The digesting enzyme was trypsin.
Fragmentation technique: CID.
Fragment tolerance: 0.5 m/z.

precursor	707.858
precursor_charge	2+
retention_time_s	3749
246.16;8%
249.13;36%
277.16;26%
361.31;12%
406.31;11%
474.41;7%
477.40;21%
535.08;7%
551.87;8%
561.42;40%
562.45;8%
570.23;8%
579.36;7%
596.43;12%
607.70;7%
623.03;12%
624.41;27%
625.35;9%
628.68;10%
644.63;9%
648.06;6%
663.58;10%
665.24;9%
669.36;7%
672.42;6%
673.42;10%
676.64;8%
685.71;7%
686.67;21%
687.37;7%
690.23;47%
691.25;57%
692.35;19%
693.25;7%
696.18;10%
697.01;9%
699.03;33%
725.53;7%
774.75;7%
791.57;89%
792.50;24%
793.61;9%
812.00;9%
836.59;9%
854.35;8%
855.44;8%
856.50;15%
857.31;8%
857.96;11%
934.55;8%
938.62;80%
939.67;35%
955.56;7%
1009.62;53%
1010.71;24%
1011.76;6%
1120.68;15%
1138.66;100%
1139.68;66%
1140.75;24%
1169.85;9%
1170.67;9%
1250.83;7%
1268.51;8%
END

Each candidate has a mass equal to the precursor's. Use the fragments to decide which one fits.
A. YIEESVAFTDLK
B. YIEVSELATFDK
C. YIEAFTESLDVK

C - YIEAFTESLDVK. Matched b and y ions stand at 11 for A, 6 for B and 18 for C.

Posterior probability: 0.99
Matched peaks:
246.16 y2
249.13 a2
277.16 b2
361.31 y3
406.31 b3
474.41 y4
477.40 b4
561.42 y5
562.45 y5+i
596.43 a5
624.41 b5
625.35 b5+i
672.42 y6-H2O
673.42 y6-NH3
699.03 prec-H2O^2
725.53 b6
791.57 y7
792.50 y7+i
854.35 b7
938.62 y8
939.67 y8+i
1009.62 y9
1010.71 y9+i
1120.68 y10-H2O
1138.66 y10
1139.68 y10+i
1250.83 b11-H2O